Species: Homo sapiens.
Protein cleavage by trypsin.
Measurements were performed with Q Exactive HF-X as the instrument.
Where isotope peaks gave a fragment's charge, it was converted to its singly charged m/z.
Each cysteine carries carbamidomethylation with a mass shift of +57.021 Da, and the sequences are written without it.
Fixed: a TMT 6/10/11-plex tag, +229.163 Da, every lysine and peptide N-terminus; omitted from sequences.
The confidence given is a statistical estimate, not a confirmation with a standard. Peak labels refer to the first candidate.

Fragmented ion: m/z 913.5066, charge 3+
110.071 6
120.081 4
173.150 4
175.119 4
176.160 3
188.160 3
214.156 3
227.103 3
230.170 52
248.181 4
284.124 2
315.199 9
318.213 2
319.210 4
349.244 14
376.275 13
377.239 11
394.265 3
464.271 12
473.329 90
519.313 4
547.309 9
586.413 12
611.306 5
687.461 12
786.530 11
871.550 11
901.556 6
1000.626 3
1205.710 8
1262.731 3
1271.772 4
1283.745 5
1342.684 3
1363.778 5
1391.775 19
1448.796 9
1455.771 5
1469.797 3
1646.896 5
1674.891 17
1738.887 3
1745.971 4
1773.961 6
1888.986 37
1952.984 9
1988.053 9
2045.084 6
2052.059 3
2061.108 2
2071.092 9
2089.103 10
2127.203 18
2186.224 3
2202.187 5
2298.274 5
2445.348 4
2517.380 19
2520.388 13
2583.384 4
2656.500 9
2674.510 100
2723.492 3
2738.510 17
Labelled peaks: immonium F at 120.081, intact tag at 230.170, internal-EGP at 284.124, a1 at 349.244, y1 at 376.275, b1 at 377.239, b2 at 464.271, y2 at 473.329, b3-CH4SO at 547.309, y3 at 586.413, b3 at 611.306, y4 at 687.461, y5 at 786.530, y6 at 901.556, y7 at 1000.626, b7-CH4SO at 1205.710, b8-CH4SO at 1262.731, y10 at 1283.745, b9-CH4SO at 1391.775, b10-CH4SO at 1448.796, b9 at 1455.771, y12 at 1469.797, b12-CH4SO at 1674.891, b12 at 1738.887, b13-CH4SO at 1773.961, b14-CH4SO at 1888.986, b14 at 1952.984, b15-CH4SO at 1988.053, b15 at 2052.059, b16-CH4SO at 2089.103, b17-CH4SO at 2202.187, y18-CH4SO at 2298.274, prec at 2738.510
Call: FSM(ox)PGFKGEGPEVDVTLPK
ID confidence: 0.99
Formula: C117[13C]12H203N24[15N]3O35S
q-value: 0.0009
Species: Homo sapiens
Observed mass: 2737.498 Da